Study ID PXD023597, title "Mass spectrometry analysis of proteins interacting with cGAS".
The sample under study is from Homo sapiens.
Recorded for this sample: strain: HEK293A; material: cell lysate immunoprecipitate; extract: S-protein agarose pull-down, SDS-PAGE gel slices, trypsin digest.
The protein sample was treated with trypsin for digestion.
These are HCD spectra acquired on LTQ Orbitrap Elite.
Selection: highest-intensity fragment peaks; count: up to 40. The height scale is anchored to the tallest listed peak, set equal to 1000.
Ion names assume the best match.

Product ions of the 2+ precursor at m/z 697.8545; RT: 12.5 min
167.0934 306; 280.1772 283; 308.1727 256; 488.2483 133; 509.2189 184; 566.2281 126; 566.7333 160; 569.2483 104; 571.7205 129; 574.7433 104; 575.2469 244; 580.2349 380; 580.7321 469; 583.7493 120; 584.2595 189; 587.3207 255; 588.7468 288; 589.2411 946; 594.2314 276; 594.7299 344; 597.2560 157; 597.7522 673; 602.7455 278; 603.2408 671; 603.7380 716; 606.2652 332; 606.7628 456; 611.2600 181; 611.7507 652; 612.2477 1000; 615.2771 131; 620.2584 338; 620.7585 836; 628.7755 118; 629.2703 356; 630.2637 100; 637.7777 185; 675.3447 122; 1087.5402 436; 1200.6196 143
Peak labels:
y4	488.25
y5	587.32
y9	1087.54
y10	1200.62
b2	308.17
a1	167.09
a2	280.18
Candidates, best first:
- H(cam)IQKEDVPSER | outside chance